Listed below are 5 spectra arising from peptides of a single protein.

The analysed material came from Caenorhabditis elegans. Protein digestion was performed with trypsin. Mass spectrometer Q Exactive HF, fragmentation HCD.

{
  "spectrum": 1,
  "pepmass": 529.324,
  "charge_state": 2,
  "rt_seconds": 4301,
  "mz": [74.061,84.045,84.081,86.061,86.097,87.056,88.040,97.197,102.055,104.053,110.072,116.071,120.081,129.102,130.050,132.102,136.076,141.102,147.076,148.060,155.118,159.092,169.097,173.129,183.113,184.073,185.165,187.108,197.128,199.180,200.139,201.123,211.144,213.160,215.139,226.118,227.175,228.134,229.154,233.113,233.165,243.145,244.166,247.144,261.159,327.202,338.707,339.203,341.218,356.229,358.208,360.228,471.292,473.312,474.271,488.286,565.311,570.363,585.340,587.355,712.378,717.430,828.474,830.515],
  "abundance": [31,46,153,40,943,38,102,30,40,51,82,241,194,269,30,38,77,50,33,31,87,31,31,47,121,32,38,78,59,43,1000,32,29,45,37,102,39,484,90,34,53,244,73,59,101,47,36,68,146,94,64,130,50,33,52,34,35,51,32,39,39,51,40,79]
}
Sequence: NILFVINKP
Assignment confidence: 0.99
Next best: nothing close
Marked peaks: imm K-NH3 (84.081), imm L/I (86.097), a1 (87.056), y1 (116.071), imm F (120.081), internal VI-CO (185.165), internal IL-CO (199.180), a2 (200.139), internal VI (213.160), internal IL (227.175), b2 (228.134), internal LF-CO (233.165), internal NK (243.145), y2 (244.166), internal FV (247.144), internal LF (261.159), internal VIN (327.202), b3 (341.218), internal INK (356.229), y3 (358.208), internal LFV (360.228), y4 (471.292), internal ILFV (473.312), internal FVIN (474.271), b4 (488.286), y5 (570.363), b5 (587.355), y6 (717.430), y7 (830.515)

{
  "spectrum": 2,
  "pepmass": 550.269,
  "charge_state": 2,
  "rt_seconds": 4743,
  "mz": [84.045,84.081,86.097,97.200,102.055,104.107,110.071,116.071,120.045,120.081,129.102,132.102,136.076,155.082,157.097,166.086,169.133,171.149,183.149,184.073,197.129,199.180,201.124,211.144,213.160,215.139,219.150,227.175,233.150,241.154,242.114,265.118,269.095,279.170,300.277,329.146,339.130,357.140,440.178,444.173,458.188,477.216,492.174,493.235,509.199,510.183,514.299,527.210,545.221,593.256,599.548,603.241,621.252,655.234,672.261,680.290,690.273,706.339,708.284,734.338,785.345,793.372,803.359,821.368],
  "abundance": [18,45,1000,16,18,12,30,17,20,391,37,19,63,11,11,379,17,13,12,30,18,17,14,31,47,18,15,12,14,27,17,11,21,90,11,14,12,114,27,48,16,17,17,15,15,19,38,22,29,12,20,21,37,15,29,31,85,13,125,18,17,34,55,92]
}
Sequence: SPGSDTYIIF
Assignment confidence: 0.99
Next best: nothing close
Marked peaks: imm L/I (86.097), imm F (120.081), imm Y (136.076), internal PG (155.082), a2 (157.097), y1 (166.086), internal II-CO (199.180), internal II (227.175), b3 (242.114), internal TY (265.118), y2 (279.170), b4 (329.146), internal PGSD (357.140), b5 (444.173), internal PGSDT (458.188), b6-H2O (527.210), b6 (545.221), internal PGSDTY (621.252), a7 (680.290), b7-H2O (690.273), b7 (708.284), a8 (793.372), b8-H2O (803.359), b8 (821.368)

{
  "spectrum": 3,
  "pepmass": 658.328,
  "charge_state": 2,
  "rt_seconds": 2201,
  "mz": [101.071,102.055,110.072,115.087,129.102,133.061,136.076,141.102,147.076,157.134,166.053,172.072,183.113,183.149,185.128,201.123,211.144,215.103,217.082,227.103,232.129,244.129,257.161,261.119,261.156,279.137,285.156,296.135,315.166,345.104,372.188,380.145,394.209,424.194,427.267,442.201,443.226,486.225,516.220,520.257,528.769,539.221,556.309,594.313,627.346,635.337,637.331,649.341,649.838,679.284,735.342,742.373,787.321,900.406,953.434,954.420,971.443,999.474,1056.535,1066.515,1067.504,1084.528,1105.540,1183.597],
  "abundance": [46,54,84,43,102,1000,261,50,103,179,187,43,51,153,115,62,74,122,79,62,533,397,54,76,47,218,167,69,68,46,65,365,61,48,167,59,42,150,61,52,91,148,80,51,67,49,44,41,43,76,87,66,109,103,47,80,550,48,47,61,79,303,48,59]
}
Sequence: ALK(+114.04)EADNDIVN
Assignment confidence: 0.99
Next best: nothing close
Marked peaks: imm E (102.055), y1 (133.061), a2 (157.134), b2 (185.128), y2-NH3 (215.103), y2 (232.129), internal DND (345.104), internal K(+114.04)E (372.188), b3 (427.267), internal K(+114.04)EA (443.226), b8 2+ (486.225), b4 (556.309), b5 (627.346), b6 (742.373), b8-H2O (953.434), b8-NH3 (954.420), b8 (971.443), a9 (1056.535), b9-H2O (1066.515), b9-NH3 (1067.504), b9 (1084.528), b10 (1183.597)

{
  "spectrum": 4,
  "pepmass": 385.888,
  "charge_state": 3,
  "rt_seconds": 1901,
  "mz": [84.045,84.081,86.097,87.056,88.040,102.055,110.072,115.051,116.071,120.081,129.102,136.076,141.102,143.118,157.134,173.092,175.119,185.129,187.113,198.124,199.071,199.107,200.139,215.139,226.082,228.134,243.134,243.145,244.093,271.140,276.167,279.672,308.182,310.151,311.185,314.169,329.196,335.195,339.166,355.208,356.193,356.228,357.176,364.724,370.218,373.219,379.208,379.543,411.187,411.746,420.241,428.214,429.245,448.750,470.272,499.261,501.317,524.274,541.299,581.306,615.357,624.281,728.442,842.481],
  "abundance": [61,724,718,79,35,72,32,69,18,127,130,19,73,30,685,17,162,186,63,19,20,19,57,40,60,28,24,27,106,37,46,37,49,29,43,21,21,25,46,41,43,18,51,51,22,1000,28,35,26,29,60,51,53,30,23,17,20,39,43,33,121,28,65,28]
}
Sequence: AIENLK(+114.04)PTR
Assignment confidence: 0.99
Next best: nothing close
Marked peaks: imm E-H2O (84.045), imm L/I (86.097), imm N (87.056), imm E (102.055), a2 (157.134), y1 (175.119), b2 (185.129), y3 2+ (187.113), internal PT (199.107), internal NL-CO (200.139), internal IE-CO (215.139), internal EN-H2O (226.082), internal NL (228.134), internal IE (243.134), internal EN (244.093), y2 (276.167), y4 2+ (308.182), b3 (314.169), internal IEN-H2O (339.166), y3-H2O (355.208), y3-NH3 (356.193), internal LK(+114.04) (356.228), internal IEN (357.176), y5 2+ (364.724), y3 (373.219), b4-NH3 (411.187), b4 (428.214), internal NLK(+114.04) (470.272), b5-NH3 (524.274), b5 (541.299), y4 (615.357), y5 (728.442), y6 (842.481)

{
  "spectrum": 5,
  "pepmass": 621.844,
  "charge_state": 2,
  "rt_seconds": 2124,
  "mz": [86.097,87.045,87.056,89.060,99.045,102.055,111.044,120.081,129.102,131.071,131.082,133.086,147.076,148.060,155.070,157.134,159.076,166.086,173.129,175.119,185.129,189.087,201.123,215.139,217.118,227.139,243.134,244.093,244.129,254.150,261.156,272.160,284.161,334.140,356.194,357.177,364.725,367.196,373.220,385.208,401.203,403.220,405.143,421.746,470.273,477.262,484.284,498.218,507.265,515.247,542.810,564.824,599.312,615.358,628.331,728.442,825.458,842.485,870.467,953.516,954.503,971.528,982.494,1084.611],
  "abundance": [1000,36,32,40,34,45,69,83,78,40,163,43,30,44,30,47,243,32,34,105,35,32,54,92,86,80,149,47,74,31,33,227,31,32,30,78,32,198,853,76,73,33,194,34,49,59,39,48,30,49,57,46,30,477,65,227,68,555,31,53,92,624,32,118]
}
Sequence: SAIENLK(+114.04)PTR
Assignment confidence: 0.99
Next best: nothing close
Marked peaks: imm L/I (86.097), imm N (87.056), imm E (102.055), a2 (131.082), internal AI-CO (157.134), b2 (159.076), y1 (175.119), internal AI (185.129), internal IE-CO (215.139), internal IE (243.134), internal EN (244.093), b3-H2O (254.150), b3 (272.160), y3-NH3 (356.194), internal IEN (357.177), y5 2+ (364.725), y3 (373.220), b4 (401.203), y6 2+ (421.746), internal NLK(+114.04) (470.273), y7-H2O 2+ (477.262), b5-NH3 (498.218), b5 (515.247), y8 2+ (542.810), internal ENLK(+114.04) (599.312), y4 (615.358), b6 (628.331), y5 (728.442), y6-NH3 (825.458), y6 (842.485), b7 (870.467), y7-H2O (953.516), y7-NH3 (954.503), y7 (971.528), y8 (1084.611)

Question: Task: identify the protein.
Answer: Nascent polypeptide-associated complex subunit alpha (icd-2, Q86S66).

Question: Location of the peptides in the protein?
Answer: NILFVINKP (87-95), SPGSDTYIIF (100-109), SAIENLKPTR (124-133), AIENLKPTR (125-133), ALKEADNDIVN (178-188).

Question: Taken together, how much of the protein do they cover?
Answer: That is 40 of 195 residues, so 21%.